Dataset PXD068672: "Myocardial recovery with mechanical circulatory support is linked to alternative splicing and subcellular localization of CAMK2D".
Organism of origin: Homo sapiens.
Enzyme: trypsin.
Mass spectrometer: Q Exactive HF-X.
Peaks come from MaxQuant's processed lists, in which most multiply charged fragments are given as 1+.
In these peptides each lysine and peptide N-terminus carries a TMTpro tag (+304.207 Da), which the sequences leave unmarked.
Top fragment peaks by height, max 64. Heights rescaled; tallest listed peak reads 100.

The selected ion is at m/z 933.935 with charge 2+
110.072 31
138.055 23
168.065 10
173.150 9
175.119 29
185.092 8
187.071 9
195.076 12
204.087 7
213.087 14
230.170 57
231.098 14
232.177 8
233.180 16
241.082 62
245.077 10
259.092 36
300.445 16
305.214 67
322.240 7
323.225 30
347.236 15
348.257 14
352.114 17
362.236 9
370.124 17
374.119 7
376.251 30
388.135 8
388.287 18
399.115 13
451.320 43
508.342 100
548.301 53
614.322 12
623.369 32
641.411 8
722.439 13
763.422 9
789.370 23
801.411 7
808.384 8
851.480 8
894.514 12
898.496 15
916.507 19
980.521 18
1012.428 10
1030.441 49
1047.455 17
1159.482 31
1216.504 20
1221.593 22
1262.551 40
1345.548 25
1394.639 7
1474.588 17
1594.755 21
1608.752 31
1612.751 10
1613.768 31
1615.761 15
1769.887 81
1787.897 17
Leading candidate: AGDGS[Phospho]DEEVDGK
Estimated probability: 99%
Other possibilities: -
Modified residues: phosphorylation on S5 | Formula: C61[13C]14H122N15[15N]4O33P | Calculated monoisotopic mass: 1865.8541 Da | Matched intensity: 35% | Bond coverage: 9 of 11 | Peptide ends: one end was not made by the enzyme | Residues whose order the peaks leave open: G2-D3, S5-D6
Assignments:
whole tag	305.214
a(1)	348.257
int. DEE	374.119
b(1)	376.251
y(1)	451.320
y(2)	508.342
b(3)	548.301
y(3)	623.369
y(4)	722.439
b(6)-H3PO4	789.370
y(5)	851.480
y(6)	980.521
b(8)-H3PO4	1047.455
y(9)-H3PO4	1221.593
y(8)	1262.551
y(11)-NH3	1474.588